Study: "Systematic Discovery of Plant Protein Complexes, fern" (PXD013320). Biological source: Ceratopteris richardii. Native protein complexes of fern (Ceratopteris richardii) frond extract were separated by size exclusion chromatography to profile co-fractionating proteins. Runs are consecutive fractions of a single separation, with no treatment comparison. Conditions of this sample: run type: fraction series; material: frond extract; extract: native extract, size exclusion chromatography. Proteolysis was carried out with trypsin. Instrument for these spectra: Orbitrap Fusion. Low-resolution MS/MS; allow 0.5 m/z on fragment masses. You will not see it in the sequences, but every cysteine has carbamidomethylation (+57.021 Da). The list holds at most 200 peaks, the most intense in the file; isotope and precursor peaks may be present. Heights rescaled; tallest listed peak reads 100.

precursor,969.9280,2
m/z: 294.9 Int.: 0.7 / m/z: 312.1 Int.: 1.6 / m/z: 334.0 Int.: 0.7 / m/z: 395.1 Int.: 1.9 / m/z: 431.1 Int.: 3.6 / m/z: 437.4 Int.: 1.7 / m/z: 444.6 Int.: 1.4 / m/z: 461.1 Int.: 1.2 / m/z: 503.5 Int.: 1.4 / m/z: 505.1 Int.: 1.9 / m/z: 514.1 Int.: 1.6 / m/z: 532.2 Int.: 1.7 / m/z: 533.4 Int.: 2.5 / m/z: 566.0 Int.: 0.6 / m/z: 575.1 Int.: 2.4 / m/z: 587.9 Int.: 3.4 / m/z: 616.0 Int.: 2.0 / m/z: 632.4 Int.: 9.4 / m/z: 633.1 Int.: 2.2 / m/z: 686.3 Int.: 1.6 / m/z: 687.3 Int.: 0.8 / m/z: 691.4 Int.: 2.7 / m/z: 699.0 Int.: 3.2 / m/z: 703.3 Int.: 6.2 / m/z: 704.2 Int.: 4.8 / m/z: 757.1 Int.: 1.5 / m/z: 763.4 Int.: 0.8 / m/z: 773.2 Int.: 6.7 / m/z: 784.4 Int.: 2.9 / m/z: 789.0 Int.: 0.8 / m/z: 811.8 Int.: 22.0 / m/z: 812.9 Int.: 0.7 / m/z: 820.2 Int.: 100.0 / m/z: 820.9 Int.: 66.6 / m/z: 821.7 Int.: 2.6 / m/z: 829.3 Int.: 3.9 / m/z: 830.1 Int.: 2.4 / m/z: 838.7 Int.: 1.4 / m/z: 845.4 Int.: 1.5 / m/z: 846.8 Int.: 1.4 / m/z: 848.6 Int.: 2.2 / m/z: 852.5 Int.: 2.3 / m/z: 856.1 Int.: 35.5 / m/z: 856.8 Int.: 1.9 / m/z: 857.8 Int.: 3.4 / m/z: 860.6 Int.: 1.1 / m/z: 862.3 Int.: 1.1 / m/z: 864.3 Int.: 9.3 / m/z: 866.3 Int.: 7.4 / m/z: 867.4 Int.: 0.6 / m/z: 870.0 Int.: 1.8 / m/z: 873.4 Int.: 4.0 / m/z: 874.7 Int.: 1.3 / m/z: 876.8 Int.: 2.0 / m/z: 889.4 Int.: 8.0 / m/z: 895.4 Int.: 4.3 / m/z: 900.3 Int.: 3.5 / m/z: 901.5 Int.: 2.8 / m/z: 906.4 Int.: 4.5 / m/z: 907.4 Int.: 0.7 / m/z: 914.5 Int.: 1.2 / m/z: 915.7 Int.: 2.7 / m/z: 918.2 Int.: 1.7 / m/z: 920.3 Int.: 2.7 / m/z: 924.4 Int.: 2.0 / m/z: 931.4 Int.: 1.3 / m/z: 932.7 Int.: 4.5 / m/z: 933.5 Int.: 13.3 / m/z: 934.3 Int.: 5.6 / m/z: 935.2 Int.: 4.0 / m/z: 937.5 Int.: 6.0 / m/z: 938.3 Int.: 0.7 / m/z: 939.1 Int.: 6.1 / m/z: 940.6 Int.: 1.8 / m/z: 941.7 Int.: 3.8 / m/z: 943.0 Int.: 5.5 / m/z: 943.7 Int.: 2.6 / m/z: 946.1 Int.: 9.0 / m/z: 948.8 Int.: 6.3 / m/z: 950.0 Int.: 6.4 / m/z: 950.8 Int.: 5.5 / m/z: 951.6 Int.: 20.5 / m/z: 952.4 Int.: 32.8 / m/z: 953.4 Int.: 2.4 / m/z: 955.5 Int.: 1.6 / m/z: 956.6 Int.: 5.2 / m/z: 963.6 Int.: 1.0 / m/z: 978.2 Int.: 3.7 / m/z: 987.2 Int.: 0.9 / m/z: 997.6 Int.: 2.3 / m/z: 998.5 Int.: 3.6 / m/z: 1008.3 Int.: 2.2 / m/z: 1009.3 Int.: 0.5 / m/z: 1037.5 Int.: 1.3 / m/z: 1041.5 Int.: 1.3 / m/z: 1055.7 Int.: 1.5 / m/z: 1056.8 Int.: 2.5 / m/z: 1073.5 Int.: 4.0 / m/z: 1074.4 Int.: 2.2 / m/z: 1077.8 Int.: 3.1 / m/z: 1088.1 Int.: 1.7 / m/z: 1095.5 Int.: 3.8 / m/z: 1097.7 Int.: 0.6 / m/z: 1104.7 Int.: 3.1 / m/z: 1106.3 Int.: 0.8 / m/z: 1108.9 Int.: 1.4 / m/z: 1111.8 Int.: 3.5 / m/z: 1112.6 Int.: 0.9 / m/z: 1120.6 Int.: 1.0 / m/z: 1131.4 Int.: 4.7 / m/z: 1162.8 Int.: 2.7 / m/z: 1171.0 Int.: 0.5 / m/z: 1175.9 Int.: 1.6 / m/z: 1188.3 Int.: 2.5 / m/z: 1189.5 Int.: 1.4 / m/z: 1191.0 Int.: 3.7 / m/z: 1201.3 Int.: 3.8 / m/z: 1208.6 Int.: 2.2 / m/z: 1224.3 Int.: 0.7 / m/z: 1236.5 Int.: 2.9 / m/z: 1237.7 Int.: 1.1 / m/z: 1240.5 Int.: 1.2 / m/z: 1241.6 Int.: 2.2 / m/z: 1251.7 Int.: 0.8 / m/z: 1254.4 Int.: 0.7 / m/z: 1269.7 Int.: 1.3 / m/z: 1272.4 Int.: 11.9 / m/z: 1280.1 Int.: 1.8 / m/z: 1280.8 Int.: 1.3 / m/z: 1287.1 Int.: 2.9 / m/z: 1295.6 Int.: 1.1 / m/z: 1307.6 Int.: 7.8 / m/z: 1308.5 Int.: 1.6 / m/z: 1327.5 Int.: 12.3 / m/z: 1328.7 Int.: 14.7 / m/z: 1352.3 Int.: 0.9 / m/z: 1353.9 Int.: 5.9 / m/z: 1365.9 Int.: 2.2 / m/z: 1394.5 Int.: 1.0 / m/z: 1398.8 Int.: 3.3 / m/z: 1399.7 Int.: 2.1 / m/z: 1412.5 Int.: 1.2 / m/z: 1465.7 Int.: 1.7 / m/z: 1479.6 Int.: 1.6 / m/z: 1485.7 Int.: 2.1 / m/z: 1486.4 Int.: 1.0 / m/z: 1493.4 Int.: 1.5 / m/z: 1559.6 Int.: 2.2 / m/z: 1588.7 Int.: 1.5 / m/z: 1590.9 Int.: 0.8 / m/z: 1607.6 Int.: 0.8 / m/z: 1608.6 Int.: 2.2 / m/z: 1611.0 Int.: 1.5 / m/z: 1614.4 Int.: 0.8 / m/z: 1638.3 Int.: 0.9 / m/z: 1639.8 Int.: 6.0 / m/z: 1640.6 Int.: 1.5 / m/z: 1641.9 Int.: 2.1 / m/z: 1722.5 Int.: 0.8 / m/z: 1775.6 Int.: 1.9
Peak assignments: 575.1 = y5, 632.4 = y6, 703.3 = y7, 866.3 = y8, 1327.5 = y12, 1485.7 = y14, 1639.8 = y16, 820.2 = y16^2+, 856.1 = y17^2+, 1073.5 = b11, 1236.5 = b12, 1307.6 = b13, 811.8 = y16-H2O^2+ or y16-NH3^2+, 867.4 = y8 M+1, 1074.4 = b11 M+1, 1237.7 = b12 M+1, 1308.5 = b13 M+1, 1640.6 = y16 M+1
Shortlist:
1. EVAPGSASENMYAGNENAK: 99%
PTMs: none; Calculated monoisotopic mass: 1937.8425 Da; Precursor mass error: -0.6 ppm; Bond coverage: 8 of 18; Protein match: Glutathione hydrolase (KP509_10G003000, A0A8T2TYG3); Species: Ceratopteris richardii; Precursor neutral mass: 1937.841 Da; Order not shown by the fragments: E1-V2, P4-G5, S6-A7, S8-M11, N15-K19